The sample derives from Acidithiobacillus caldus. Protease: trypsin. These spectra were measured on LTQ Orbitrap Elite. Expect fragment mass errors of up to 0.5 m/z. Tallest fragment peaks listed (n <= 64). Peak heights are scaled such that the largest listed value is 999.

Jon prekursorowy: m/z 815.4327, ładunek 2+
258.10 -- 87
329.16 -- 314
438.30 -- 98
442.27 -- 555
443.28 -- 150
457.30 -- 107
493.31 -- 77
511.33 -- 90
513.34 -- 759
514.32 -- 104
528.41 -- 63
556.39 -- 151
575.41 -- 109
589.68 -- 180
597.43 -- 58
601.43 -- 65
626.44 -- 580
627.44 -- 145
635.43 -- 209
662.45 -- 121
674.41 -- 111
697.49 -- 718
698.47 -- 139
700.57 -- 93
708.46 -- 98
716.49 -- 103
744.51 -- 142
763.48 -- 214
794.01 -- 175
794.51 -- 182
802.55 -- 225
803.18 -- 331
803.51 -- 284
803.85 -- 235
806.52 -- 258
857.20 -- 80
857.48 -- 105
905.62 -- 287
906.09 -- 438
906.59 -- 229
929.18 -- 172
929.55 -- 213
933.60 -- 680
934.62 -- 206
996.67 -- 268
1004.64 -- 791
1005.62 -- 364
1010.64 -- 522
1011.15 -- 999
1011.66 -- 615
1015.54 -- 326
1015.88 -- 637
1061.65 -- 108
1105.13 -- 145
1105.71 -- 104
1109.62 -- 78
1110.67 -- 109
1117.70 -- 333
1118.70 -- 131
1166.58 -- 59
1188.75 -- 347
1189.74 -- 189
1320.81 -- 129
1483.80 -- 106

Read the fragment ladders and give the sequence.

The precursor at m/z 815.4327, charge 2+, has a neutral mass of 1628.851 Da.

y series (read from the C-terminus; start 19.018, water plus a proton):
y? 438.30: +419.28 = a stretch that the mass alone does not identify
y? 575.41: +137.11 = H
y? 662.45: +87.04 = S
y? 763.48: +101.03 = T
y? 933.60: +170.12 = possibly A + V, or G + L/I (order not shown)
y? 1004.64: +71.04 = A
y? 1117.70: +113.06 = L/I
y? 1188.75: +71.05 = A
Delta mass, final y ion to intact peptide (MH+): 441.11 = a stretch that the mass alone does not identify

b series, read from the N-terminus, starting from a proton (1.007):
b2 258.10: +257.09 = possibly A + W, or C(+57.02) + P, or E + K/Q, or R + T (order not shown)
b3 329.16: +71.06 = A
b4 442.27: +113.11 = L/I
b5 513.34: +71.07 = A
b6 626.44: +113.10 = L/I
b7 697.49: +71.05 = A
b? 1320.81: +623.32 = a stretch that the mass alone does not identify
b? 1483.80: +162.99 = Y
Gap between the last b ion and the whole peptide (MH+, less water): 128.05 = K/Q

From b 1320.81, y 438.30 and the neutral mass: 128.24 = possibly K/Q, or A + G (order not shown)

Together the steps give [gap 257.09]ALALA[gap 170.12]TSH[gap 128.24]Y(K/Q), with each open stretch written as its mass. Any L could be I.

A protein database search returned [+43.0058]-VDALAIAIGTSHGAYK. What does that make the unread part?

- [+43.0058]-VD: calculated 257.101, observed 257.09
- IG: calculated 170.106, observed 170.12
- GA: calculated 128.059, observed 128.24
Total: 1628.852 Da calculated, 1628.851 Da from the precursor.

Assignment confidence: good
Assignments: y4 = 438.30, y5 = 575.41, y6 = 662.45, y7 = 763.48, y9 = 933.60, y10 = 1004.64, y11 = 1117.70, y12 = 1188.75, y15²⁺ = 744.51, b2 = 258.10, b3 = 329.16, b4 = 442.27, b5 = 513.34, b6 = 626.44, b7 = 697.49, b11²⁺ = 528.41, b14 = 1320.81, b15 = 1483.80, y8-H2O = 802.55, y8-NH3 = 803.51, precursor-H2O²⁺ = 806.52, b4 13C = 443.28, b5 13C = 514.32, b6 13C = 627.44, b7 13C = 698.47, y9 13C = 934.62, y10 13C = 1005.62, y11 13C = 1118.70, y12 13C = 1189.74